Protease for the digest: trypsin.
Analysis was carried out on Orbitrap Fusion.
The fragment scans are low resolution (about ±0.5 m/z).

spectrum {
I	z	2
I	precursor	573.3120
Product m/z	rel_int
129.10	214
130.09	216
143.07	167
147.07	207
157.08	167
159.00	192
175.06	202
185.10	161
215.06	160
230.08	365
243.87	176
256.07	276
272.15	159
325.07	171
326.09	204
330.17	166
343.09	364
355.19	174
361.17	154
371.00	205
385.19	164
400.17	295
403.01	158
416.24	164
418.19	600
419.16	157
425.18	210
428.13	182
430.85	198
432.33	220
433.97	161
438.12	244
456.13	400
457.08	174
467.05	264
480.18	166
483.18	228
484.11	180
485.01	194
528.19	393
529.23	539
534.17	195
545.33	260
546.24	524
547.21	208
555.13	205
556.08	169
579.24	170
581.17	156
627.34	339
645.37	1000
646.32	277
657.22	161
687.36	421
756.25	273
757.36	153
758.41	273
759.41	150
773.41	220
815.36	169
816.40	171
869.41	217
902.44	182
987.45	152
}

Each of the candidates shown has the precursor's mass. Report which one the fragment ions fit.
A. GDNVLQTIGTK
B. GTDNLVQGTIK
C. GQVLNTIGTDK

GTDNLVQGTIK, choice B.

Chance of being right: 99%
Peak identities: 129.10: y1-H2O+, 130.09: y1-NH3+, 147.07: y1+, 159.00: b2+, 256.07: b3-H2O+, 361.17: y3+, 371.00: b4-NH3+, 400.17: y4-H2O+, 418.19: y4+, 419.16: y4+ isotope, 483.18: b5-H2O+, 546.24: y5+, 547.21: y5+ isotope, 645.37: y6+, 646.32: y6+ isotope, 758.41: y7+, 759.41: y7+ isotope, 869.41: b9-NH3+, 987.45: y9+